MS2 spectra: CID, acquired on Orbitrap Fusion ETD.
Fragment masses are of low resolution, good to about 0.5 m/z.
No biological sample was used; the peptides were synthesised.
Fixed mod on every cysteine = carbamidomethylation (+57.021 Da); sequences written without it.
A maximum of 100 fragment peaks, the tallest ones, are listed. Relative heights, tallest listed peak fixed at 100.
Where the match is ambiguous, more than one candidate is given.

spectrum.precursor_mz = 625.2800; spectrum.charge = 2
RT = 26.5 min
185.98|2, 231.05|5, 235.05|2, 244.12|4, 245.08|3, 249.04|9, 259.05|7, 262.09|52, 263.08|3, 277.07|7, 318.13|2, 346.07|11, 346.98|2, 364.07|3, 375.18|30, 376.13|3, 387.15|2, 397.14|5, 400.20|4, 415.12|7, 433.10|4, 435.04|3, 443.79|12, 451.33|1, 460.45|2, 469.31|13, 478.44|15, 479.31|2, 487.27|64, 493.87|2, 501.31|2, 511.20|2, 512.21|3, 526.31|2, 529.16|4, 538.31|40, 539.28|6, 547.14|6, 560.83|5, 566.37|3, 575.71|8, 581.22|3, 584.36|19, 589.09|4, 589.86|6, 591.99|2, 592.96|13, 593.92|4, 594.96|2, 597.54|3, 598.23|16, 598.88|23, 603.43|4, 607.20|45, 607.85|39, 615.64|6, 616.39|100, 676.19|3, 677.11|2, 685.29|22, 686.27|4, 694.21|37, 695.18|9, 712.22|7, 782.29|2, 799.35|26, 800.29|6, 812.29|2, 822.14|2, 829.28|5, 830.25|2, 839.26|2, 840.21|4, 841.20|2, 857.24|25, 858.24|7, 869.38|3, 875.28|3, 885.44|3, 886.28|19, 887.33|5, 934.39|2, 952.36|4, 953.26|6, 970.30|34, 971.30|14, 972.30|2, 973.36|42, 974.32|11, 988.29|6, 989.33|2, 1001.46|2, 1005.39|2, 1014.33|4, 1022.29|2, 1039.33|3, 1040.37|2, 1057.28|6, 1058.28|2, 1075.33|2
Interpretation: EFSSNM(+15.99)YLSR
Probability correct: 0.99
PTMs: oxidation on M6
Formula: C53H80N14O19S
Calculated mass: 1248.5445 Da
Matched intensity: 62%
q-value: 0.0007
Measured neutral mass: 1248.545 Da
Residues whose order the peaks leave open: E1-F2, S9-R10
Explained peaks: 244.12 [y2-H2O], 249.04 [a2], 259.05 [b2-H2O], 262.09 [y2], 277.07 [b2], 346.07 [b3-H2O], 364.07 [b3], 375.18 [y3], 376.13 [y3 13C], 433.10 [b4-H2O], 443.79 [y7^2], 487.27 [y8^2], 538.31 [y4], 539.28 [y4 13C], 547.14 [b5-H2O], 616.39 [parent-H2O^2], 685.29 [y5], 686.27 [y5 13C], 694.21 [b6-H2O], 712.22 [b6], 782.29 [y6-NH3], 799.35 [y6], 800.29 [y6 13C], 857.24 [b7-H2O], 869.38 [y7-NH3], 875.28 [b7], 886.28 [y7], 887.33 [y7 13C], 970.30 [b8-H2O], 973.36 [y8], 974.32 [y8 13C], 988.29 [b8], 989.33 [b8 13C], 1057.28 [b9-H2O]